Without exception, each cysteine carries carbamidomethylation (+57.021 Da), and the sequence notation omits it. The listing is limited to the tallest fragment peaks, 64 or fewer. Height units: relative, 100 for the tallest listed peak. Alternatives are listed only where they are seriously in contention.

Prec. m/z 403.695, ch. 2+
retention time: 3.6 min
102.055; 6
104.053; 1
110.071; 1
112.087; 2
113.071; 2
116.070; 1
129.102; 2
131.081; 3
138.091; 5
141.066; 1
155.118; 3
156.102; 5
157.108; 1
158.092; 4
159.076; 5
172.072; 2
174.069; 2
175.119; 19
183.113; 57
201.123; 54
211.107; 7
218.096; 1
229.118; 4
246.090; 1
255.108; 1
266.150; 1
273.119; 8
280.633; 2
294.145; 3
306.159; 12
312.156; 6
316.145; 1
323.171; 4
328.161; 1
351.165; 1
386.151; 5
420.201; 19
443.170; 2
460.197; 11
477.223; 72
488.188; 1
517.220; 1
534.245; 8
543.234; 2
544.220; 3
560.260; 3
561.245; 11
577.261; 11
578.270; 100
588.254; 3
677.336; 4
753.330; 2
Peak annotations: y1 +R = 175.119; y2 +M = 306.159; y3 +N = 420.201; y4 +G = 477.223; y5 +T = 578.270; y6 +V = 677.336; b2 +EV = 229.118; y1-H2O = 157.108; y1-NH3 = 158.092; y4-NH3 = 460.197; y5-H2O = 560.260; y5-NH3 = 561.245; y5-H2O++ = 280.633; b2-H2O = 211.107; b3-H2O = 312.156; a1 = 102.055; a2 = 201.123; internal TG-CO = 131.081; internal TG-H2O = 141.066; internal TG = 159.076; internal GN = 172.072; internal NM-CO = 218.096; internal NM = 246.090; internal TGN-H2O = 255.108; internal TGN = 273.119; immonium M = 104.053; immonium R-NH3 = 112.087
Match: EVTGNMR
How sure: very strong
Not ruled out: nothing close
Mods: none
Elemental formula: C31H55N11O12S
Calculated mass: 805.3752 Da
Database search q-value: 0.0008
Measured neutral mass: 805.375 Da

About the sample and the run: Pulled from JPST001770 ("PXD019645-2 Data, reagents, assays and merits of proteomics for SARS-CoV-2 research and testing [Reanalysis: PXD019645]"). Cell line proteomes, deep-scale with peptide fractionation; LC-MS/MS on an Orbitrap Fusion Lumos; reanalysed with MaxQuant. Proteins were digested with trypsin. Mass spectrometer: Orbitrap Fusion Lumos.